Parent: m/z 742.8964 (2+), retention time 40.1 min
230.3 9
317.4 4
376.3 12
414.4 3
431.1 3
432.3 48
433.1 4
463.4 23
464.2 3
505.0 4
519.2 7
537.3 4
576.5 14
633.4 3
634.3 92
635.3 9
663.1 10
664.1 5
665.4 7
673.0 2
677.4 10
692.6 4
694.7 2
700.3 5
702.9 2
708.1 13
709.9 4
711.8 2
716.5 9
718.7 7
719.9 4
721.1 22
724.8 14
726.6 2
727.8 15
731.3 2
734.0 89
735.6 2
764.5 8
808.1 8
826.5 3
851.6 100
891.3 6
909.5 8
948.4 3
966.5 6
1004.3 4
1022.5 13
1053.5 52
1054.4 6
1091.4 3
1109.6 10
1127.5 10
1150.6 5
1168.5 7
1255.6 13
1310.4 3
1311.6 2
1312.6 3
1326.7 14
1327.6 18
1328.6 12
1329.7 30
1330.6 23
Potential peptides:
  (tmt)-SDSDSSTLSK(tmt): secure, 99%
Theoretical neutral mass: 1483.7772 Da; Precursor mass error: +0.7 ppm; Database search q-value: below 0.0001; Organism: Mus musculus
Marked peaks:
mz,ion
376.3,y1
463.4,y2
576.5,y3
677.4,y4
764.5,y5
851.6,y6
966.5,y7
1053.5,y8
1168.5,y9
432.3,b2
519.2,b3
634.3,b4
909.5,b7
1022.5,b8
1109.6,b9
1150.6,y9-H2O
414.4,b2-H2O
734.0,precursor-H2O++
433.1,b2 isotope
464.2,y2 isotope
635.3,b4 isotope
1054.4,y8 isotope

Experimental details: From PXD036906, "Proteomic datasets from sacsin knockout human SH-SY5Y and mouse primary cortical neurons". Species sampled: Mus musculus. Digestion was done with trypsin. These are CID spectra. Expect fragment mass errors of up to 0.5 m/z.